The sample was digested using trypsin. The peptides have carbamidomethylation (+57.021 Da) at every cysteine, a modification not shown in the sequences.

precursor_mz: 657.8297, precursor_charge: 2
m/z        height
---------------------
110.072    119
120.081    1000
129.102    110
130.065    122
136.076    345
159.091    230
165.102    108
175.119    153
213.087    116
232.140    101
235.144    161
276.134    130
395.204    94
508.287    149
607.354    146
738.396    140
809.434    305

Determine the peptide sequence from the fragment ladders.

The precursor appears at m/z 657.8297 with charge 2+; its neutral mass is 1313.645 Da.

y series | from C-terminus | start H2O + H+ (19.018):
y1 175.119: +156.101 = R
y2 232.140: +57.021 = G
y3 395.204: +163.064 = Y
y4 508.287: +113.083 = L/I
y5 607.354: +99.067 = V
y6 738.396: +131.042 = M
y7 809.434: +71.038 = A
MH+ exceeds the last y ion by 505.22, corresponding to an unassigned stretch

These singly charged ions give only part of the sequence: [505.22 Da]AMVLYGR. Leu and Ile weigh the same, so both are written L.

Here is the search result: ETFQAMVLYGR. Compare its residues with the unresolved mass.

ETFQ accounts for the 505.22 gap (calc. 505.217).
Total: 1313.644 Da calculated, 1313.645 Da from the precursor.

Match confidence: high
Peak identities:
| m/z | ion |
|---|---|
| 175.12 | y1 |
| 232.14 | y2 |
| 395.20 | y3 |
| 508.29 | y4 |
| 607.35 | y5 |
| 738.40 | y6 |
| 809.43 | y7 |
| 213.09 | b2-H2O |
| 276.13 | internal FQ |
| 120.08 | imm. F |
| 136.08 | imm. Y |